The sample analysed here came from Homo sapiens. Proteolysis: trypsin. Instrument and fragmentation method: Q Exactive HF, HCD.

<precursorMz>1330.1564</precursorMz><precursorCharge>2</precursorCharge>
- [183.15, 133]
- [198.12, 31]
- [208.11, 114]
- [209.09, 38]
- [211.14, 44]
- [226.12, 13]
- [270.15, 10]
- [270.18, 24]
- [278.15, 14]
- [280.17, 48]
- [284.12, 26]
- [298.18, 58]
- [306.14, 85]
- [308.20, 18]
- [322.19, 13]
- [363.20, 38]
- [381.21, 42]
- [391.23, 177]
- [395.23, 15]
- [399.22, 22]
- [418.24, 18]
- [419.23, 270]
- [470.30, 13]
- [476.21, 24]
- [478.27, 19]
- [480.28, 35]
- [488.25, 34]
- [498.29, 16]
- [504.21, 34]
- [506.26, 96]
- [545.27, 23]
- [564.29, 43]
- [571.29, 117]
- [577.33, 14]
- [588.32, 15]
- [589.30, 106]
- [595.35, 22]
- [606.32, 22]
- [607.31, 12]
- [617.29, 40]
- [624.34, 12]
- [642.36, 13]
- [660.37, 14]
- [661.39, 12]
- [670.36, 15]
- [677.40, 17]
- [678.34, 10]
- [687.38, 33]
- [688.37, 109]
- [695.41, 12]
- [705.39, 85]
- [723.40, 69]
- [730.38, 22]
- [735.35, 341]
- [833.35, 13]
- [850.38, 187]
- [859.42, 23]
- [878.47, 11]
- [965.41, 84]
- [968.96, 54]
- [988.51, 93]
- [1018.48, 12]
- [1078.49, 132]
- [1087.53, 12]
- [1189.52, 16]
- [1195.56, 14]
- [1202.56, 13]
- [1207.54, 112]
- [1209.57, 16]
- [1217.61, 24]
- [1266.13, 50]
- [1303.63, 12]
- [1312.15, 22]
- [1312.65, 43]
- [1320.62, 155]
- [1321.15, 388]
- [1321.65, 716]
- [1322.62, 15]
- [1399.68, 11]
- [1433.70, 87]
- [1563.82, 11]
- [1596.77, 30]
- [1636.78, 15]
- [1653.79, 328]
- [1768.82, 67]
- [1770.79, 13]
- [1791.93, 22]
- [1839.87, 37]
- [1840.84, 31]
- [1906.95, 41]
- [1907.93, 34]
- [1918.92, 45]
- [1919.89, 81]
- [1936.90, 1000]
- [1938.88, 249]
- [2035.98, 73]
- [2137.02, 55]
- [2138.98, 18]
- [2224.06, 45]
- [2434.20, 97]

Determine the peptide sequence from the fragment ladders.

The uncharged mass of the precursor at m/z 1330.1564 (2+) is 2658.298 Da.

y series, read from the C-terminus, beginning at water plus a proton (19.018):
y2 322.19: +303.17 = a gap consistent with F + R
y? 564.29: +242.10 = a gap consistent with N + Q
y? 678.34: +114.05 = N
y? 735.35: +57.01 = G
y? 850.38: +115.03 = D
y? 965.41: +115.03 = D
y? 1078.49: +113.08 = L/I
y? 1207.54: +129.05 = E
y? 1320.62: +113.08 = L/I
y? 1433.70: +113.08 = L/I
y? 1596.77: +163.07 = Y
y? 1653.79: +57.02 = G
y? 1768.82: +115.03 = D
y? 1839.87: +71.05 = A
y? 1936.90: +97.03 = P
y? 2035.98: +99.08 = V
y? 2137.02: +101.04 = T
y? 2224.06: +87.04 = S
y? 2434.20: +210.14 = a gap consistent with L/I + P
MH+ - last y ion: 225.11 = a gap consistent with P + Q

b series, read from the N-terminus, beginning at a proton (1.007):
b2 226.12: +225.11 = a gap consistent with P + Q
b? 624.34: +398.22 = a stretch of undetermined residues
b? 723.40: +99.06 = V

Result: [225.11 Da][210.14 Da]STVPADGYLLELDDGN[242.10 Da][303.17 Da], incomplete where a mass is shown. Each L may be isoleucine.

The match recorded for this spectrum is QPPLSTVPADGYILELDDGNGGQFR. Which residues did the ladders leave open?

- QP: calculated 225.111, observed 225.11
- PL: calculated 210.137, observed 210.14
- GGQ: calculated 242.102, observed 242.10
- FR: calculated 303.170, observed 303.17
Calculated mass 2658.293 Da; observed 2658.298 Da.

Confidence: 99%
Peak assignments:
m/z 1936.90: y18+
m/z 1321.65: precursor-NH3++
m/z 1321.15: precursor-H2O++
m/z 735.35: y7+
m/z 1653.79: y15+
m/z 419.23: b4-NH3+
m/z 850.38: y8+
m/z 1320.62: y12+
m/z 183.15: int PL-CO
m/z 1078.49: y10+
m/z 208.11: b2-H2O+
m/z 1207.54: y11+
m/z 2434.20: y23+
m/z 506.26: b5-NH3+
m/z 988.51: b10-H2O+
m/z 1433.70: y13+
m/z 306.14: b3-NH3+
m/z 705.39: b7-H2O+
m/z 965.41: y9+
m/z 1919.89: y18-NH3+
m/z 2035.98: y19+
m/z 723.40: b7+
m/z 1768.82: y16+
m/z 298.18: int PLS
m/z 2137.02: y20+
m/z 968.96: y18++
m/z 1266.13: y24++
m/z 280.17: int PLS-H2O
m/z 2224.06: y21+
m/z 1918.92: y18-H2O+
m/z 211.14: int PL
m/z 564.29: y5+
m/z 1906.95: b18-H2O+
m/z 617.29: int PADGYI
m/z 209.09: b2-NH3+
m/z 1839.87: y17+
m/z 504.21: int PADGY
m/z 1907.93: b18-NH3+
m/z 198.12: a2+
m/z 1596.77: y14+
m/z 284.12: int PAD
m/z 1217.61: y23++
m/z 595.35: int PPLSTV
m/z 399.22: int PLST
m/z 606.32: b6-H2O+
m/z 1791.93: b17-H2O+
m/z 418.24: b4-H2O+
m/z 308.20: int PPL
m/z 1189.52: y11-H2O+
m/z 498.29: int PLSTV
m/z 1209.57: b12-NH3+
m/z 395.23: int PPLS
m/z 1636.78: y15-NH3+
m/z 226.12: b2+
m/z 833.35: y8-NH3+
m/z 322.19: y2+
m/z 624.34: b6+
m/z 607.31: b6-NH3+
m/z 695.41: a7+
m/z 1018.48: y19++
m/z 1563.82: b15-H2O+
m/z 678.34: y6+